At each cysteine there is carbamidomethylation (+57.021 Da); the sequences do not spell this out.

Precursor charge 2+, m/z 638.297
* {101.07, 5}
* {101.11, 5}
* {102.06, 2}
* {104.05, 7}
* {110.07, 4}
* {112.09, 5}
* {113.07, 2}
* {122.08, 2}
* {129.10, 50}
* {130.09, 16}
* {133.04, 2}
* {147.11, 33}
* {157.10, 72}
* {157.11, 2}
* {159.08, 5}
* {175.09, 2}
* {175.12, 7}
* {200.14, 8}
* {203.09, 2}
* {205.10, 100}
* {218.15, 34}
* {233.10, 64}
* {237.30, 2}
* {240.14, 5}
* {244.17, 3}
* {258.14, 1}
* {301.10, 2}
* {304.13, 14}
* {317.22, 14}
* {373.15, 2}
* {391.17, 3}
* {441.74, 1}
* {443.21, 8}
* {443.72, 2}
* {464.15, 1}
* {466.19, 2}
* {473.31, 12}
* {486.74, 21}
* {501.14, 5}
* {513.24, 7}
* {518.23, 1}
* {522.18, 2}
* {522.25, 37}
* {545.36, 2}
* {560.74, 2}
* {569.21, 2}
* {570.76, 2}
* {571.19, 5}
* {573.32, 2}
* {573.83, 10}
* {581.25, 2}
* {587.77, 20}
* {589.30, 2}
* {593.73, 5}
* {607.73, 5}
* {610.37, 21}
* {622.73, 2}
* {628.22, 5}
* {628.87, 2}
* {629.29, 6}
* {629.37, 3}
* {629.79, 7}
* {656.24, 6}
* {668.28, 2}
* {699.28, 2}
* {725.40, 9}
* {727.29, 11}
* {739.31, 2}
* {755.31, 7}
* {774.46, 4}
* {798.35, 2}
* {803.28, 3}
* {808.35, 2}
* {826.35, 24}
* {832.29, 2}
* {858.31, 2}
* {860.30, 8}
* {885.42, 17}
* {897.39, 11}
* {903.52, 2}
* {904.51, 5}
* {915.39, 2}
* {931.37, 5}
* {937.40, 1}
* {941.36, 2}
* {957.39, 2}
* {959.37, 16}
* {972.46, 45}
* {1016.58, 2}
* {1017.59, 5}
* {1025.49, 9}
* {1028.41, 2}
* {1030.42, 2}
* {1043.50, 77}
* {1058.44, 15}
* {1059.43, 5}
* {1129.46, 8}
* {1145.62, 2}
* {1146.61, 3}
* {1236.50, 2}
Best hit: TMASCDHGVVAK
Match confidence: 99%
Not ruled out: none
Modified residues: only the fixed ones
Molecular formula: C51H86N16O18S2
Theoretical neutral mass: 1274.5747 Da
Backbone bonds with an ion: 11 of 11
Neutral mass: 1274.579 Da
Peptide ends: one end was not made by the enzyme
Order not fixed by the main ion series: none
What each peak is: K immonium (101.11), M immonium (104.05), H immonium (110.07), y1-H2O (129.10), y1-NH3 (130.09), C(cam) immonium (133.04), y1 (147.11), int(GV) (157.10), int(AS) (159.08), int(MA-CO) (175.09), y2-H2O (200.14), int(MA) (203.09), a2 (205.10), y2 (218.15), b2 (233.10), b3 (304.13), y3 (317.22), b4-H2O (373.15), b4 (391.17), y8++ (443.21), y5 (473.31), y9++ (486.74), y10-H2O++ (513.24), y10++ (522.25), y11++ (587.77), y6 (610.37), precursor-H2O++ (629.29), precursor-NH3++ (629.79), y7 (725.40), b7 (803.28), b8 (860.30), y8 (885.42), b9-H2O (941.36), b9 (959.37), y9 (972.46), y10-H2O (1025.49), y10 (1043.50), b10 (1058.44), b11 (1129.46)

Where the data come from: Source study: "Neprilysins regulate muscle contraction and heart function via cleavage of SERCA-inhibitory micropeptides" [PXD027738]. The sample material stems from Drosophila melanogaster. Larval homogenates in DDM lysis buffer; anti-GFP MicroBead pull-down; on-column reduction, alkylation and trypsin/LysC digestion; nano-RP C18 LC, 60 min gradient; Q Exactive Plus Orbitrap with HCD; label-free quantification. Recorded for this sample: material: third instar larvae; genotype: mef2-Gal4 > UAS-Nep4A::roGFP (muscle overexpression of GFP-tagged Nep4); treatment: bait: Nep4A::roGFP; extract: anti-GFP pull-down, on-bead tryptic digest. The peptides come from proteins digested with trypsin.